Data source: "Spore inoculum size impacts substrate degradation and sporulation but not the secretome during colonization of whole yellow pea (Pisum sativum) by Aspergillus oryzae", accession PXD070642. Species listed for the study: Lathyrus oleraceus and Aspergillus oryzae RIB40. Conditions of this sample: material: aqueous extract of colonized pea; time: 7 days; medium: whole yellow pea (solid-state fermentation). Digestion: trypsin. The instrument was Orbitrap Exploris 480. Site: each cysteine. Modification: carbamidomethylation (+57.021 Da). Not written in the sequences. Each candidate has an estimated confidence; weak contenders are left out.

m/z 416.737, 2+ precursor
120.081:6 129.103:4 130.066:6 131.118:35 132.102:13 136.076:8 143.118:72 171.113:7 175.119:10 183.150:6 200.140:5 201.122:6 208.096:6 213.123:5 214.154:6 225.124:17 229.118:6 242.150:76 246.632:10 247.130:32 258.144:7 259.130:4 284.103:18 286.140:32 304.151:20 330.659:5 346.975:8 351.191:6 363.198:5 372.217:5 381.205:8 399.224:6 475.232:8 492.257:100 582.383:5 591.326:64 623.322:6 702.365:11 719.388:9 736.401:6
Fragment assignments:
175.119,y1
492.257,y4
246.632,y4 2+
591.326,y5
719.388,y6
242.150,b2
475.232,y4-NH3
702.365,y6-NH3
225.124,b2-NH3
214.154,a2
136.076,immonium Y
Candidate: LQVPYGR
Reliability: 95%
Formula: C38H61N11O10
Calculated monoisotopic mass: 831.4603 Da
Bonds covered: 4 of 6
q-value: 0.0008
Protein: Beta-cyclopiazonate dehydrogenase (cpaO, Q2UG11)
Position in protein: 100-106
Neutral mass: 831.459 Da